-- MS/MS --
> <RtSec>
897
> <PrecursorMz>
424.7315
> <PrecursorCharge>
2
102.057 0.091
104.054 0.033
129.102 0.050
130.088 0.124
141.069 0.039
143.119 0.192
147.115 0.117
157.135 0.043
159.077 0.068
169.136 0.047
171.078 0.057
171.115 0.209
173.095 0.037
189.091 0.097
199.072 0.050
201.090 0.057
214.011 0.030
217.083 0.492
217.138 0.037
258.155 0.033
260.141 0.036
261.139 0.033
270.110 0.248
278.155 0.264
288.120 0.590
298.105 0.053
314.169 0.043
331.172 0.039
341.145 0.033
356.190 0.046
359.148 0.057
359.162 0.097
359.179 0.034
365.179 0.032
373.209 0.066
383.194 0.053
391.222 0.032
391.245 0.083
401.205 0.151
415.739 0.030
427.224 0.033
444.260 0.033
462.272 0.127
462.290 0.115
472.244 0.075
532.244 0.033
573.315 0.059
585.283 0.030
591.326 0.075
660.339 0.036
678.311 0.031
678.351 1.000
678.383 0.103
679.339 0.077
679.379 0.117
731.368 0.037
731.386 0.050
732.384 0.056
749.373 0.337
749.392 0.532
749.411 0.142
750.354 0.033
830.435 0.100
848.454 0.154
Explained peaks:
- y1 +K, 147.115
- y2 +M, 278.155
- y3 +L, 391.245
- y4 +A, 462.272
- y5 +E, 591.326
- y6 +S, 678.351
- y7 +A, 749.392
- b2 +VA, 171.115
- y1-H2O, 129.102
- y1-NH3, 130.088
- y5-H2O, 573.315
- y6-H2O, 660.339
- y6-NH3^2, 331.172
- y7-H2O, 731.368
- a2, 143.119
- int. ASE-H2O, 270.110
- int. ASE, 288.120
- int. SEAL, 401.205
- E immonium, 102.057
- M immonium, 104.054
Matches:
1) VASEALMK	99%
Calculated monoisotopic mass: 847.4473 Da
Error: +1.3 ppm
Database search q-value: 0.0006
Protein: Periostin (Postn, Q62009)
Organism: Mus musculus
Measured neutral mass: 847.448 Da
Residues whose order the peaks leave open: none

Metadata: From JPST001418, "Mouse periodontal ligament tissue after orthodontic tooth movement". The sample was sourced from Mus musculus. The sample: strain: C57BL/6J; material: periodontal ligament, distal side (tension); treatment: orthodontic tooth movement (Ni-Ti coil spring, 25 gf); time: 14 days. Proteins were subjected to digestion with trypsin. Spectrometer: TripleTOF 5600.